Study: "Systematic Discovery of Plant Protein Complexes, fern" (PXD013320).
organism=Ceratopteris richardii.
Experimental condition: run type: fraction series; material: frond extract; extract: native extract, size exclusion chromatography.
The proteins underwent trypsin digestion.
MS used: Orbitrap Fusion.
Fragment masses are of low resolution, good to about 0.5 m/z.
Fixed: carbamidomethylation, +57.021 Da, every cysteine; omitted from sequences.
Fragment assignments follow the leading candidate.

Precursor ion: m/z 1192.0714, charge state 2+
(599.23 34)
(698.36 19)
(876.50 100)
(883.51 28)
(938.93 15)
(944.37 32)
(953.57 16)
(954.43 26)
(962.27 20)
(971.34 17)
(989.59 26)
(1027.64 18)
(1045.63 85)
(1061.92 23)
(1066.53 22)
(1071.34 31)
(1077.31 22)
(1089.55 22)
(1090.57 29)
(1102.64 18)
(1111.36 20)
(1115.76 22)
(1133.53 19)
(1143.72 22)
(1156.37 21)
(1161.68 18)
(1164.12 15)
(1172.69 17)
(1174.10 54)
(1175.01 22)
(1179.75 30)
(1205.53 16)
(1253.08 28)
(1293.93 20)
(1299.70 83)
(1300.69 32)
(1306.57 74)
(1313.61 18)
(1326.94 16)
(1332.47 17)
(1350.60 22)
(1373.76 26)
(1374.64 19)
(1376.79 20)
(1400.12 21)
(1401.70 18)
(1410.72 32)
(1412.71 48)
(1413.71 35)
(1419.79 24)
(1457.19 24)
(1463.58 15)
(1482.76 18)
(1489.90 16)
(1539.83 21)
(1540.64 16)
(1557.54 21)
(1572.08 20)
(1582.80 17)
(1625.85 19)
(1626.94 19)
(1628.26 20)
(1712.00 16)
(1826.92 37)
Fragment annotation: 599.23 y4, 698.36 y5, 953.57 b10-18, 954.43 b10-17, 971.34 b10, 1066.53 b11-18, 1071.34 y9, 1299.70 y11, 1300.69 y11 isotope, 1412.71 y12, 1413.71 y12 isotope, 1539.83 b15-18, 1557.54 b15, 1625.85 y14, 1626.94 y14 isotope
Plausible peptides:
#1 EETGGQGVNVILDNMGAVYFNR (90%)
Mods: none
Molecular formula: C102H159N29O35S
Monoisotopic mass: 2382.1274 Da
Intensity explained: 26%
Organism: Ceratopteris richardii
Stretches of unproven order: E1-V8, N9-V10, L12-D13, N14-M15, G16-A17, Y19-R22